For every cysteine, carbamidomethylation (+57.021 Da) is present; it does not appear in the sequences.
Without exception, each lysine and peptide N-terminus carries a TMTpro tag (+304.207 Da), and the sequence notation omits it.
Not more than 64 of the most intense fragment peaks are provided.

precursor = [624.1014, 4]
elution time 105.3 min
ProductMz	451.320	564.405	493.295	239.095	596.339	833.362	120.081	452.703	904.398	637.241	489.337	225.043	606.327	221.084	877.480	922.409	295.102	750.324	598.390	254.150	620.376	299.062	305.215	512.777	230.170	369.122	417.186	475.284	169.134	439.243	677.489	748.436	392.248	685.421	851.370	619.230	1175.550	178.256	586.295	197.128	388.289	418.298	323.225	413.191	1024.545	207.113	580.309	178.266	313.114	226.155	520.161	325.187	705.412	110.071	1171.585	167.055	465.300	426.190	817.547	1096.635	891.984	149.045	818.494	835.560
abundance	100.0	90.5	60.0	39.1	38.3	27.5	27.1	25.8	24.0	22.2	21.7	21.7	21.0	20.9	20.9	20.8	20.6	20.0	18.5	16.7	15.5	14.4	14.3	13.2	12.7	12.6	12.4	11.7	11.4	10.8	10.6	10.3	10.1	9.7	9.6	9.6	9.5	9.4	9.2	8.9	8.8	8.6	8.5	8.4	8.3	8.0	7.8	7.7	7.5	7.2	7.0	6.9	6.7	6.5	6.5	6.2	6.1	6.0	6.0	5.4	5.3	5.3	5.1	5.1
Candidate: LAMQEFM[+15.9949]ILPVGASSFK
Est. probability: 99%
Other contenders: -
Modifications: oxidation on M7; Chemical formula: C102[13C]14H187N21[15N]4O30S2; Error: +3.9 ppm; Bond coverage: 11 of 16; From protein: Beta-enolase (Eno3, P21550); Residues: 163-179; Protein's organism: Mus musculus; Neutral mass: 2492.376 Da
Assignments: 120.081: imm(F), 254.150: int. PVG, 305.215: cleaved tag, 325.187: int. PVGA, 418.298: b1, 451.320: y1, 489.337: b2, 598.390: y2, 620.376: b3, 685.421: y3, 748.436: b4, 877.480: b5, 1024.545: b6, 1096.635: y8, 1171.585: b7

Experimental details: The sample material stems from Mus musculus. Recorded for this sample: material: heart. The digestion used trypsin. The measurements used Orbitrap Fusion Lumos as the mass spectrometer and HCD for fragmentation.